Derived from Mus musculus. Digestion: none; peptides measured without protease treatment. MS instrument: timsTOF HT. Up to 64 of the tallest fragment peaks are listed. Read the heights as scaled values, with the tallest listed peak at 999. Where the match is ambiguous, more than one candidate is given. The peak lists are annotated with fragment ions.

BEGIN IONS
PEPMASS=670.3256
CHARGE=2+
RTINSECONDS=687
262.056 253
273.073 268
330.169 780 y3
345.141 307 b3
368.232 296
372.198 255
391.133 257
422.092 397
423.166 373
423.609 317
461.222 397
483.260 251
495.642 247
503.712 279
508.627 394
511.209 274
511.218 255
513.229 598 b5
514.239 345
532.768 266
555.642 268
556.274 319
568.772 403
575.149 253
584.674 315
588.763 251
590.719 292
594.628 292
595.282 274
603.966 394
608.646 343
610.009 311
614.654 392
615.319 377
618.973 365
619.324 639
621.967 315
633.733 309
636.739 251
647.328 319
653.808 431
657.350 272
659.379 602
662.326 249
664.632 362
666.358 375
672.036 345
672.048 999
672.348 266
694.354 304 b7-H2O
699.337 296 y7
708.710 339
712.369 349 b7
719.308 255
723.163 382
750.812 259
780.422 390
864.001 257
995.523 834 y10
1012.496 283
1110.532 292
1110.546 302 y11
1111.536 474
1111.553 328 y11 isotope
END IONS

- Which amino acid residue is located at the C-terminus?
  Valine, i.e. V.

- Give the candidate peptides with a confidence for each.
  #1 TQDPAKAPNSPDV (very high, 99%)